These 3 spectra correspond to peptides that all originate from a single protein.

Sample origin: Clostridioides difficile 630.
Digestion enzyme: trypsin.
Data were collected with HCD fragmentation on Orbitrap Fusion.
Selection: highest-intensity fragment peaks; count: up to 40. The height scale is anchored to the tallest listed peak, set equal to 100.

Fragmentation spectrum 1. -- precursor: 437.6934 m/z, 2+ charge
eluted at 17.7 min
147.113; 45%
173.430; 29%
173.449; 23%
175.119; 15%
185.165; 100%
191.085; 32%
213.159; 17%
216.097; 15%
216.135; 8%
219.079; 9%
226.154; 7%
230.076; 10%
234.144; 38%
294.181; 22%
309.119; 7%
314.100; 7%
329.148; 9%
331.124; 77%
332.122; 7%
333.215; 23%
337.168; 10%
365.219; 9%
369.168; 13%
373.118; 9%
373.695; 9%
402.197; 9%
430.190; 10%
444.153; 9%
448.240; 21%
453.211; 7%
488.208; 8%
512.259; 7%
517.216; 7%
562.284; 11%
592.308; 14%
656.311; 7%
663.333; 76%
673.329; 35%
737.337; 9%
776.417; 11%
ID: M[+15.9949]AGSM[+15.9949]AFK, 99%
Peaks accounted for: 147.11 [y1], 191.09 [a2], 219.08 [b2], 294.18 [y2], 365.22 [y3], 512.26 [y4], 592.31 [y6-64], 656.31 [y6]

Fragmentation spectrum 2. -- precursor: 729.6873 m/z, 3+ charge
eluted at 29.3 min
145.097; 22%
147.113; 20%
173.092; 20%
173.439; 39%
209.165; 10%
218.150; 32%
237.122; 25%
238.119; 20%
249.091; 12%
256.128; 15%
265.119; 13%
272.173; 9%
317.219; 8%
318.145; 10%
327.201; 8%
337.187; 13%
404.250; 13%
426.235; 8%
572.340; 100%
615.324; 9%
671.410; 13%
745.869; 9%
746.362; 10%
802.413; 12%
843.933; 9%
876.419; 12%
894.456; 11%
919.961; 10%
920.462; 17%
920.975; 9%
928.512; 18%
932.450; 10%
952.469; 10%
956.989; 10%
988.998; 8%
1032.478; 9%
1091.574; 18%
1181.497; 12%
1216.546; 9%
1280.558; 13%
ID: ATYTM[+15.9949]IFDHYEQVPASVAK, 99%
Peaks accounted for: 145.10 [a2], 147.11 [y1], 173.09 [b2], 218.15 [y2], 237.12 [internal TY-28], 238.12 [internal PAS-18], 249.09 [internal TM[+15.9949]], 256.13 [internal PAS], 265.12 [internal TY], 317.22 [y3], 318.15 [b3-18], 327.20 [y7-18^2+], 404.25 [y4], 426.24 [internal PASVA], 572.34 [y6], 671.41 [y7], 745.87 [y13^2+], 802.41 [y14^2+], 928.51 [y9], 1032.48 [b9-64], 1091.57 [y10]

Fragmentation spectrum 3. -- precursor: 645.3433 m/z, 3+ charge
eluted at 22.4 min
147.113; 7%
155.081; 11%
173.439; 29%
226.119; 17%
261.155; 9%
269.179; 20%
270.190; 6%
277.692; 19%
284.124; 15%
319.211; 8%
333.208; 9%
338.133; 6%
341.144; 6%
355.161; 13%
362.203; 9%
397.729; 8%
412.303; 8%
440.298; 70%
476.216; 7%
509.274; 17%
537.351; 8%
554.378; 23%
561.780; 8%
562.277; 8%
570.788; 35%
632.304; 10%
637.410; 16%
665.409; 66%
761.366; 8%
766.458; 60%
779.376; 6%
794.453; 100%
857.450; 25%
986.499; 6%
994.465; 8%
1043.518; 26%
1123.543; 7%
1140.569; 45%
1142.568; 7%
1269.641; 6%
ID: IRVAPQEPGEGYKFTNK, 99%
Peaks accounted for: 147.11 [y1], 155.08 [internal PG], 226.12 [internal PQ], 261.16 [y2], 269.18 [b5^2+], 270.19 [b2], 284.12 [internal EPG], 333.21 [b6^2+], 341.14 [internal PGEG], 355.16 [internal PQE], 362.20 [y3], 397.73 [b7^2+], 412.30 [a4], 440.30 [b4], 509.27 [y4], 537.35 [b5], 561.78 [y10-18^2+], 562.28 [y10-17^2+], 570.79 [y10^2+], 632.30 [internal PGEGYK], 665.41 [b6], 766.46 [a7], 794.45 [b7], 857.45 [y7], 986.50 [y8], 1043.52 [y9], 1123.54 [y10-17], 1140.57 [y10]

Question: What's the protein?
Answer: Elongation factor G (fusA, Q18CF4).

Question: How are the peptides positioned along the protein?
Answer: IRVAPQEPGEGYKFTNK (509-525), MAGSMAFK (581-588), ATYTMIFDHYEQVPASVAK (664-682).

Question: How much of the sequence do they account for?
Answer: Sequence coverage: 44/688 residues, 6%.